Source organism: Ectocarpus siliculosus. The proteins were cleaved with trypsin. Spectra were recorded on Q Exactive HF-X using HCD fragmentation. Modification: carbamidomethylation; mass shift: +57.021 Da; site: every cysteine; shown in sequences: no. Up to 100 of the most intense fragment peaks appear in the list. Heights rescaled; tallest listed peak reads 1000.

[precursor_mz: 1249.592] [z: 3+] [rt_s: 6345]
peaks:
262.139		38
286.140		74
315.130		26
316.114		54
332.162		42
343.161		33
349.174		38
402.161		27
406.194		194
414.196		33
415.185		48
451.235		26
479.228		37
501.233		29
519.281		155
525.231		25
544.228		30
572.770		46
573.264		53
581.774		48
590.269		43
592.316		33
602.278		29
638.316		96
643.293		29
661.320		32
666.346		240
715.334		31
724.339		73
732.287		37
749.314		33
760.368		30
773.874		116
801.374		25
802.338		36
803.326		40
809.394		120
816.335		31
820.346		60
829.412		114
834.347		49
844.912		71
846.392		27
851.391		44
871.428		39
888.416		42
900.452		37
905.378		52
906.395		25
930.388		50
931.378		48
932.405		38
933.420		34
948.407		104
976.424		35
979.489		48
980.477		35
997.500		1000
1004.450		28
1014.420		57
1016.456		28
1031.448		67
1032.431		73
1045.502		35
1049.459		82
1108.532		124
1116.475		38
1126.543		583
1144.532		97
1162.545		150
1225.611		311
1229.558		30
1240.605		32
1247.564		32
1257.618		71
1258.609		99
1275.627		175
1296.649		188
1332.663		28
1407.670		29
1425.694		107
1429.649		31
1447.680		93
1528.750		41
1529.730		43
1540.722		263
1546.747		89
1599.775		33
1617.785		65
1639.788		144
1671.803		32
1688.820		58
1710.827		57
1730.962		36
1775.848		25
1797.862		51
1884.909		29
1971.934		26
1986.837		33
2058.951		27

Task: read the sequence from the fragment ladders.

Precursor: m/z 1249.592; charge: 3+; neutral mass: 3745.754 Da.

From the C-terminus, the y series, with water plus one proton (19.018) as its origin:
y2 262.139: +243.121 = perhaps D + K, or R + S (order unknown)
y3 349.174: +87.035 = S
y4 406.194: +57.020 = G
y5 519.281: +113.087 = L/I
y6 666.346: +147.065 = F
y7 829.412: +163.066 = Y
y8 900.452: +71.040 = A
y9 997.500: +97.048 = P
y10 1126.543: +129.043 = E
y11 1225.611: +99.068 = V
y12 1296.649: +71.038 = A
y13 1425.694: +129.045 = E
y14 1540.722: +115.028 = D
y15 1639.788: +99.066 = V
y16 1710.827: +71.039 = A
y17 1797.862: +87.035 = S
y19 1971.934: +174.072 = possibly S + S
y20 2058.951: +87.017 = S
Step from the final y ion to the whole peptide (MH+): 1687.81 = unidentified residues

The b series is read from the N-terminus and starts from a proton (1.007):
b? 602.278: +601.271 = unidentified residues
b? 749.314: +147.036 = M(+15.99)
b? 820.346: +71.032 = A
b? 948.407: +128.061 = Q
b? 1049.459: +101.052 = T
b? 1162.545: +113.086 = L/I
b? 1275.627: +113.082 = L/I
b? 1447.680: +172.053 = perhaps D + G (order unknown)
b? 1546.747: +99.067 = V
b? 1617.785: +71.038 = A
b? 1688.820: +71.035 = A
b? 1775.848: +87.028 = S

What the steps support is {601.271}M[Oxidation]AQTLL{172.053}VAAS{174.072}SAVDEAVEPAYFLGS{243.121}; they leave the rest open. L is written for L/I.

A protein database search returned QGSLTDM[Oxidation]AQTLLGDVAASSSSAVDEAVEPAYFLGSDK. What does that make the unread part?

601.271 Da is QGSLTD, whose residues add up to 601.271.
172.053 Da is GD, whose residues add up to 172.048.
174.072 Da is SS, whose residues add up to 174.064.
243.121 Da is DK, whose residues add up to 243.122.
Calculated mass 3745.752 Da; observed 3745.754 Da.

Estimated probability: 99%
Marked peaks:
y2 262.139
int LGD 286.140
int DEA 316.114
int PAY 332.162
int GDVA 343.161
y3 349.174
y4 406.194
int AVDE 415.185
int PAYF 479.228
y5 519.281
int PAYFL 592.316
b6 602.278
y6 666.346
b7-NH3 732.287
b7 749.314
b8-H2O 802.338
b8-NH3 803.326
b8 820.346
y7 829.412
y8 900.452
b9-NH3 931.378
b9 948.407
y9-H2O 979.489
y9-NH3 980.477
y9 997.500
b10-H2O 1031.448
b10-NH3 1032.431
b10 1049.459
y10-H2O 1108.532
y10 1126.543
b11-H2O 1144.532
b11 1162.545
y11 1225.611
b12-H2O 1257.618
b12-NH3 1258.609
b12 1275.627
y12 1296.649
y13-H2O 1407.670
y13 1425.694
b14 1447.680
b15-NH3 1529.730
y14 1540.722
b15 1546.747
b16-H2O 1599.775
b16 1617.785
y15 1639.788
b17-NH3 1671.803
b17 1688.820
y16 1710.827
b18 1775.848
y17 1797.862
y19 1971.934
y20 2058.951